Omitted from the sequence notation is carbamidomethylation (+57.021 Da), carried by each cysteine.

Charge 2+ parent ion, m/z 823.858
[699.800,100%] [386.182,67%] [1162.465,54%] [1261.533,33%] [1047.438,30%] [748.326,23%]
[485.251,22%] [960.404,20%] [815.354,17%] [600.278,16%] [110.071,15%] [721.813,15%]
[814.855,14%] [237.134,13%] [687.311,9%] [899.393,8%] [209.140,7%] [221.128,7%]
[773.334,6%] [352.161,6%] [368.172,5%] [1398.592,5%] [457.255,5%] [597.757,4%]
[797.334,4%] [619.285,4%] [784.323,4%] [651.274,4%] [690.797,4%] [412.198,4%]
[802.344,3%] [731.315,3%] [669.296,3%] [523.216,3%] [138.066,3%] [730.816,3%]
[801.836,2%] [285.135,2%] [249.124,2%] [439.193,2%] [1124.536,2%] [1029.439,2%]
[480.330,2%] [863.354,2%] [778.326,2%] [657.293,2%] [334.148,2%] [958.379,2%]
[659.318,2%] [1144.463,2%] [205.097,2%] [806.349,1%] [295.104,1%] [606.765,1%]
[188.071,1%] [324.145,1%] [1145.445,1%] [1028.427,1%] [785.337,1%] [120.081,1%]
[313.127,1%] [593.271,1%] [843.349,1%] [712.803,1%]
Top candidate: TFHVDSPDEREEW
Reliability: 99%
Not ruled out: none
Intensity explained: 90%
Observed mass: 1645.701 Da
Ion assignments:
immonium H	110.07
immonium F	120.08
y1	205.10
internal HV-CO	209.14
a2	221.13
internal HV	237.13
b2	249.12
internal FH	285.14
internal HVD	352.16
b3-H2O	368.17
b3	386.18
internal HVDS	439.19
a4	457.26
b4	485.25
b5	600.28
y4	619.29
b11(2+)	657.29
a6	659.32
b6-H2O	669.30
b6	687.31
y11-H2O(2+)	690.80
y11(2+)	699.80
b12-H2O(2+)	712.80
b12(2+)	721.81
y5	748.33
y12(2+)	773.33
precursor-H2O(2+)	814.86
precursor-H2O(2+) isotope	815.35
y6	863.35
b8	899.39
y7	960.40
b9	1028.43
y8	1047.44
y9-H2O	1144.46
y9-NH3	1145.45
y9	1162.47
y10	1261.53
y11	1398.59

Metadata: Fragmentation mode: HCD. These are synthetic peptides, not a digest.